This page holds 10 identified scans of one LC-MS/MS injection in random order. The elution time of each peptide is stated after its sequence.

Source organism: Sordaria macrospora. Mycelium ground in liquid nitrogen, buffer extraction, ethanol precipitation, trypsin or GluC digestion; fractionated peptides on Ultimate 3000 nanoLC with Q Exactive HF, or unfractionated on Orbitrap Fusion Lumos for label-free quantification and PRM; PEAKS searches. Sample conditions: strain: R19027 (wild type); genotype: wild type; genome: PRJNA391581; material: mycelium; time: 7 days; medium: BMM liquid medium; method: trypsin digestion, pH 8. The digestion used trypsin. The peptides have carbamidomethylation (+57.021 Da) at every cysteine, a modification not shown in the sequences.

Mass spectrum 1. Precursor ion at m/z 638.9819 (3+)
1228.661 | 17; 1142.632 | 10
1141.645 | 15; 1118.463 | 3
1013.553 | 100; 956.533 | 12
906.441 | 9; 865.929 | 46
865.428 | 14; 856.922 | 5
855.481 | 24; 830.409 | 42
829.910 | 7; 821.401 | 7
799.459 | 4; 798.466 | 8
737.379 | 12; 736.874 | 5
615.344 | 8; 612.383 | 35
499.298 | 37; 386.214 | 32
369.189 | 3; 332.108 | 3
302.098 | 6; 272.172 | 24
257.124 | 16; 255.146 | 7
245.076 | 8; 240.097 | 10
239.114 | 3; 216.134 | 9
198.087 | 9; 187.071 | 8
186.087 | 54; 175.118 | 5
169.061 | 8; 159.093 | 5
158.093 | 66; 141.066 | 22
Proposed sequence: NAAGEDESKGTGWLINPR [near certain, 99%]
Peaks accounted for:
158.093  a2
159.093  imm. W
169.061  b2-NH3
175.118  y1
186.087  b2
187.071  int(GE)
216.134  int(SK)
239.114  b3-H2O
240.097  b3-NH3
245.076  int(ED)
255.146  y2-NH3
257.124  b3
272.172  y2
302.098  int(GED)
332.108  int(DES)
369.189  y3-NH3
386.214  y3
499.298  y4
612.383  y5
736.874  y13^2
798.466  y6
821.401  y15-NH3^2
829.910  y15^2
855.481  y7
856.922  y16-NH3^2
865.428  y16^2
956.533  y8
1013.553  y9
1141.645  y10
RT (min): 40.0

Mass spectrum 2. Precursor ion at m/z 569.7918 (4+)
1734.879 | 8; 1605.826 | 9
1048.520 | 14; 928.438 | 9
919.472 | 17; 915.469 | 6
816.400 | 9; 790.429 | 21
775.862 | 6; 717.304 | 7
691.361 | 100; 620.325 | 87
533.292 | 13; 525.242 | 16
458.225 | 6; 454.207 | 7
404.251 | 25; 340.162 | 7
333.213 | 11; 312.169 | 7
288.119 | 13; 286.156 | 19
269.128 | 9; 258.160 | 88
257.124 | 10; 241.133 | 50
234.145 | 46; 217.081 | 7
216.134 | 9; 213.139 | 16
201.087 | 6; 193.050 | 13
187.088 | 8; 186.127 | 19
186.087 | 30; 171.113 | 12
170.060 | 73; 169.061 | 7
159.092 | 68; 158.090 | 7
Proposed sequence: WVANAEDSKKVEEVASEAVSK [near certain, 99%]
Peaks accounted for:
159.092  imm. W
171.113  int(VA)
186.087  int(AN)
187.088  int(AN) 13C
201.087  int(AE)
216.134  y2-H2O
217.081  int(SE)
234.145  y2
257.124  int(ANA)
258.160  a2
286.156  b2
288.119  int(ASE)
333.213  y3
404.251  y4
454.207  b4-NH3
525.242  b5-NH3
533.292  y5
620.325  y6
691.361  y7
790.429  y8
919.472  y9
928.438  b17-NH3^2
1048.520  y10
1605.826  y15
1734.879  y16
RT (min): 43.3

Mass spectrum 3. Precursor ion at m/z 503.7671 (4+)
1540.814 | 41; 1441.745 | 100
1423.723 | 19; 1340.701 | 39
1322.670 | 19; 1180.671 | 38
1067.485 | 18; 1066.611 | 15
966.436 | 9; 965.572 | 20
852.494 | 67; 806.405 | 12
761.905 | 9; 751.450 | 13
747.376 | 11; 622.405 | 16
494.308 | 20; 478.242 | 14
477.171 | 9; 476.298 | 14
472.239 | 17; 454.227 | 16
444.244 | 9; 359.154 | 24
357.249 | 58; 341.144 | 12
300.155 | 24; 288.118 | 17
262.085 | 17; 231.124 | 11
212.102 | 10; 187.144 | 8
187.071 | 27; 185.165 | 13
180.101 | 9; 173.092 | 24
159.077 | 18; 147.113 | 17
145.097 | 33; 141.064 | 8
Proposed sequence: ATGEIVTCNTITEKHPLK [near certain, 99%]
Peaks accounted for:
145.097  a2
147.113  y1
159.077  int(TG)
173.092  b2
187.071  int(GE)
212.102  b3-H2O
262.085  int(TC)
288.118  int(TGE)
300.155  int(GEI)
341.144  b4-H2O
357.249  y3
359.154  b4
444.244  a5
454.227  b5-H2O
472.239  b5
476.298  y4-H2O
494.308  y4
622.405  y5
751.450  y6
761.905  y13-H2O^2
852.494  y7
965.572  y8
1066.611  y9
1180.671  y10
1322.670  y11-H2O
1340.701  y11
1423.723  y12-H2O
1441.745  y12
1540.814  y13
RT (min): 25.6

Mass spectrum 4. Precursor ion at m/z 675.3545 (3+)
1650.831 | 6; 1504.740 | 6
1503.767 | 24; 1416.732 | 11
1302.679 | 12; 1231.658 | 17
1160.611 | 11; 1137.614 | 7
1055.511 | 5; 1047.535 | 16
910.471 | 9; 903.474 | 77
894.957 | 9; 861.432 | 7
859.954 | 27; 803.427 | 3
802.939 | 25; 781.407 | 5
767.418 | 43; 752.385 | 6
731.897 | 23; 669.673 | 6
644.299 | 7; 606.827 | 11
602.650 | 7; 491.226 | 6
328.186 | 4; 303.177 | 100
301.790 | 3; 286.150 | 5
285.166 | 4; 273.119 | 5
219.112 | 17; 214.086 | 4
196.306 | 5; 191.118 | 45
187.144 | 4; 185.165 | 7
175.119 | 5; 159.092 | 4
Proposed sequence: AFSNAALHWILRPEDQR [near certain, 99%]
Peaks accounted for:
159.092  imm. W
175.119  y1
191.118  a2
219.112  b2
273.119  int(SNA)
285.166  y2-H2O
286.150  y2-NH3
303.177  y2
491.226  b5
602.650  y15^3
606.827  y9^2
644.299  y5
669.673  p-NH3^3
731.897  y11^2
767.418  y12^2
802.939  y13^2
859.954  y14^2
861.432  b15^2
894.957  y15-NH3^2
903.474  y15^2
RT (min): 57.4

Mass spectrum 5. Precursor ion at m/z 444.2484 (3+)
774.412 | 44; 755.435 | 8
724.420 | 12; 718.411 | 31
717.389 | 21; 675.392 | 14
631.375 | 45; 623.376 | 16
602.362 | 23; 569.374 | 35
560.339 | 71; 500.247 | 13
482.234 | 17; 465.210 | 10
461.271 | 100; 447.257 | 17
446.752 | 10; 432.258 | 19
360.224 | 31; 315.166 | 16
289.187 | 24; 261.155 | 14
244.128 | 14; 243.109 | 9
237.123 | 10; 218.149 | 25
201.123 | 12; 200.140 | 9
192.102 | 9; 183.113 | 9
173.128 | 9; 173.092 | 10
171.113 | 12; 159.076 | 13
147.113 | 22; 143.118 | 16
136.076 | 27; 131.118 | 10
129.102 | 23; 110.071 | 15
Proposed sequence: LNQGSLSAVTAAAK [near certain, 99%]
Peaks accounted for:
129.102  y1-H2O
143.118  int(AV-CO)
147.113  y1
159.076  int(SA)
171.113  int(AV)
173.092  int(TA)
200.140  a2
201.123  y2-NH3
218.149  y2
243.109  int(NQ)
244.128  int(TAA)
289.187  y3
315.166  int(TAAA)
360.224  y4
461.271  y5
482.234  b5-H2O
500.247  b5
560.339  y6
631.375  y7
718.411  y8
RT (min): 34.7

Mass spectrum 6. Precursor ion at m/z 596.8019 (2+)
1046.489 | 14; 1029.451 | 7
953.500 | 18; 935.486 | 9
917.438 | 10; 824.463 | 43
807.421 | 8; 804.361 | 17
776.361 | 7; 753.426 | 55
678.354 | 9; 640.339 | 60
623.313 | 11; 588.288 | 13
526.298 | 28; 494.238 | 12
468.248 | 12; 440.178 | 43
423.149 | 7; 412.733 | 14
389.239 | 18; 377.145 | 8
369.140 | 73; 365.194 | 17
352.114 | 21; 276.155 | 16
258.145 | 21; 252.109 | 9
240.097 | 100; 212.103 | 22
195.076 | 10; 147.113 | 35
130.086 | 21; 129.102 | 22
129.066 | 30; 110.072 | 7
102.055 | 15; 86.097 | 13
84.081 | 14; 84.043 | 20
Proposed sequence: (pyro)-QQEALNHLEK [near certain, 99%]
Peaks accounted for:
84.043  a1
84.081  imm. K-NH3
86.097  imm. L/I
102.055  imm. E
110.072  imm. H
129.102  y1-H2O
130.086  y1-NH3
147.113  y1
212.103  a2
240.097  b2
252.109  int(NH)
258.145  y2-H2O
276.155  y2
352.114  b3-NH3
365.194  int(LNH)
369.140  b3
389.239  y3
412.733  y7^2
423.149  b4-NH3
440.178  b4
468.248  y8-H2O^2
494.238  int(NHLE)
526.298  y4
588.288  p-NH3^2
623.313  y5-NH3
640.339  y5
753.426  y6
804.361  b7
824.463  y7
917.438  b8
935.486  y8-H2O
953.500  y8
1029.451  b9-NH3
1046.489  b9
RT (min): 28.5

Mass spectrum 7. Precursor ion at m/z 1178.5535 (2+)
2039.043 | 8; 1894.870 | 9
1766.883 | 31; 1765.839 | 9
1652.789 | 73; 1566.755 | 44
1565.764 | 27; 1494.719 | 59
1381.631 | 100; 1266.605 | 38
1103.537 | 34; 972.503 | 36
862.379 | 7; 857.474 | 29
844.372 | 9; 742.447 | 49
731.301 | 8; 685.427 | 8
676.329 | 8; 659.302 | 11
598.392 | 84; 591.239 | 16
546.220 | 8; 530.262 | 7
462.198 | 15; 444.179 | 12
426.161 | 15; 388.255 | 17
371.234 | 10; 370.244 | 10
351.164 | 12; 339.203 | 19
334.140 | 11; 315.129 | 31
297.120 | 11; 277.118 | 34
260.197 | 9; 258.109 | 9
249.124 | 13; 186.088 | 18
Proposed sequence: FEGQELSAIDYMDDGSPIQLK [near certain, 99%]
Peaks accounted for:
186.088  int(GQ)
249.124  a2
258.109  int(QE)
260.197  y2
277.118  b2
297.120  int(EGQ-H2O)
315.129  int(EGQ)
334.140  b3
339.203  int(PIQ)
370.244  y3-H2O
371.234  y3-NH3
388.255  y3
462.198  b4
591.239  b5
598.392  y5
685.427  y6
742.447  y7
857.474  y8
972.503  y9
1103.537  y10
1266.605  y11
1381.631  y12
1494.719  y13
1565.764  y14
1566.755  y14 13C
1652.789  y15
RT (min): 82.0

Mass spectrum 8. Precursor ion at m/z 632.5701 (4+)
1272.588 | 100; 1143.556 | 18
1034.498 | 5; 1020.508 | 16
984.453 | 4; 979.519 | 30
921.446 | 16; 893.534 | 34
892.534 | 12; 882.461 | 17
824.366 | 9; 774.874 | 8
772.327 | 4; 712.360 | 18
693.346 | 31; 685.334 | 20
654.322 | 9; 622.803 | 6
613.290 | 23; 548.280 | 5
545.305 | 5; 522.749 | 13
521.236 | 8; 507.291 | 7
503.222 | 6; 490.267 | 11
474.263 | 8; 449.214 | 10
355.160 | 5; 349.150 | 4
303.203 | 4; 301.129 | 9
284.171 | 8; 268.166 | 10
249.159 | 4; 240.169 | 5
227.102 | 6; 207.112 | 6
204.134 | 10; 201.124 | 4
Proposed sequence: RLYDHPDFVELYPGIVAEEHK [near certain, 99%]
Peaks accounted for:
207.112  y3^2
268.166  int(PGI)
284.171  y2
449.214  b7^2
490.267  y9^2
522.749  b8^2
548.280  b4
613.290  y5
685.334  b5
693.346  b11^2
712.360  y6
774.874  b12^2
882.461  y8
979.519  y9
1143.556  b9
1272.588  b10
RT (min): 59.4

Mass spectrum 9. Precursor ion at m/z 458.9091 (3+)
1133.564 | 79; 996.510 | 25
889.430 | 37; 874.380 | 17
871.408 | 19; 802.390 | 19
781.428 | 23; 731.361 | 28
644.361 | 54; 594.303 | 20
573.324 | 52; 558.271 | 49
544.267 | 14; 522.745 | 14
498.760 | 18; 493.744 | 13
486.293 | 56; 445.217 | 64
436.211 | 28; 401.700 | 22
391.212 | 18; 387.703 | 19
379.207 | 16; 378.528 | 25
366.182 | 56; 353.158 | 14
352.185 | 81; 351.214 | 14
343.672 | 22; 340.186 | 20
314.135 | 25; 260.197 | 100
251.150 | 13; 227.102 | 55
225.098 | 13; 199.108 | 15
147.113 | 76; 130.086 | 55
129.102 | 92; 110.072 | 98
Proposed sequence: AGLHSQHASPELK [near certain, 99%]
Peaks accounted for:
110.072  imm. H
129.102  y1-H2O
130.086  y1-NH3
147.113  y1
199.108  int(PE-CO)
225.098  int(HS)
227.102  int(PE)
251.150  int(LH)
260.197  y2
314.135  int(SPE)
340.186  int(PEL)
351.214  a4
353.158  int(HSQ)
366.182  b7^2
378.528  y10^3
379.207  b4
391.212  y7^2
401.700  b8^2
436.211  b9-H2O^2
445.217  b9^2
486.293  y4
493.744  b10^2
498.760  y9^2
558.271  b11^2
573.324  y5
594.303  b6
644.361  y6
731.361  b7
781.428  y7
802.390  b8
871.408  b9-H2O
889.430  b9
996.510  y9
1133.564  y10
RT (min): 4.5

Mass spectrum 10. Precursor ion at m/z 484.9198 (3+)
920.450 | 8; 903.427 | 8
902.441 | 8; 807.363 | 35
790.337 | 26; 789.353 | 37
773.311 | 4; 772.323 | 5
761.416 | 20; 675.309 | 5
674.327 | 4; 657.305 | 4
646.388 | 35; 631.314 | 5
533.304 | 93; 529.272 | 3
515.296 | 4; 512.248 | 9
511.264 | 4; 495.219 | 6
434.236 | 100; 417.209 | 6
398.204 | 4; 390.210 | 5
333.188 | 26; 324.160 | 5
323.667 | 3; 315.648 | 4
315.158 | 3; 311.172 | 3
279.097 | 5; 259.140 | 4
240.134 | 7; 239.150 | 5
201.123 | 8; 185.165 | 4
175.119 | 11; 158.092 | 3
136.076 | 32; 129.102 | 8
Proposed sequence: QKASNYDIVTGTR [near certain, 99%]
Peaks accounted for:
136.076  imm. Y
158.092  y1-NH3
175.119  y1
201.123  int(VT)
239.150  b2-H2O
240.134  b2-NH3
259.140  y2-NH3
279.097  int(YD)
311.172  b3-NH3
333.188  y3
398.204  b4-NH3
417.209  y4-NH3
434.236  y4
511.264  b5-H2O
512.248  b5-NH3
515.296  y5-H2O
529.272  b5
533.304  y5
646.388  y6
674.327  b6-H2O
675.309  b6-NH3
761.416  y7
789.353  b7-H2O
790.337  b7-NH3
807.363  b7
902.441  b8-H2O
903.427  b8-NH3
920.450  b8
RT (min): 16.2